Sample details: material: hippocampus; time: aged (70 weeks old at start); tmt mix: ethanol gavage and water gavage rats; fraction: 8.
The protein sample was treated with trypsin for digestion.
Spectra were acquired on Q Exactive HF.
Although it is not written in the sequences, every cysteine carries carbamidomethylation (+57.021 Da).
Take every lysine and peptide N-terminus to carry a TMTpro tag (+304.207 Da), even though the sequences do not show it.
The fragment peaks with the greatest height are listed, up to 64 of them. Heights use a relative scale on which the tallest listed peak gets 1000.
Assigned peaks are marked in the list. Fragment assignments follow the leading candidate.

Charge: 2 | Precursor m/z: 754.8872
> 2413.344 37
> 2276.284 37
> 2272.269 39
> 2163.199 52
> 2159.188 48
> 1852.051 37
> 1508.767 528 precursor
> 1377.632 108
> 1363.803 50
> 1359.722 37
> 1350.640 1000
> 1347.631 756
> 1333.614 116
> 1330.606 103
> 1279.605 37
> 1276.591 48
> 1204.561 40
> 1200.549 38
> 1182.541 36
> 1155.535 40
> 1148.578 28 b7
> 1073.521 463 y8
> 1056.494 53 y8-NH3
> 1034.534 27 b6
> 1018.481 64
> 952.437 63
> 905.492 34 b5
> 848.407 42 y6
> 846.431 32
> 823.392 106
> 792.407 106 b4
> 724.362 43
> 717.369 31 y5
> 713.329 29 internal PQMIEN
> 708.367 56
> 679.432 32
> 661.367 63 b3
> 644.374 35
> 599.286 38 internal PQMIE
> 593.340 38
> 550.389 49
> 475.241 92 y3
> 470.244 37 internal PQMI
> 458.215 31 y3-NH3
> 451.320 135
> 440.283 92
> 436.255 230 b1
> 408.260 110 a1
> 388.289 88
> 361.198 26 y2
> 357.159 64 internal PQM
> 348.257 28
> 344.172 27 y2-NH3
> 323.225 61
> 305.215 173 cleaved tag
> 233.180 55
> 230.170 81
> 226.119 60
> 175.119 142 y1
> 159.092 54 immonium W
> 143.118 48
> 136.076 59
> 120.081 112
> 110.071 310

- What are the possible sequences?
  MPQMIENWR
Certainty: 0.99

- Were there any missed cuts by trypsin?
  No missed cleavages.

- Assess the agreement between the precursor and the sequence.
  Error -0.1 ppm vs. calculated m/z 754.8873.

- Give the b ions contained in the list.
  b1, b3, b4, b5, b6 and b7.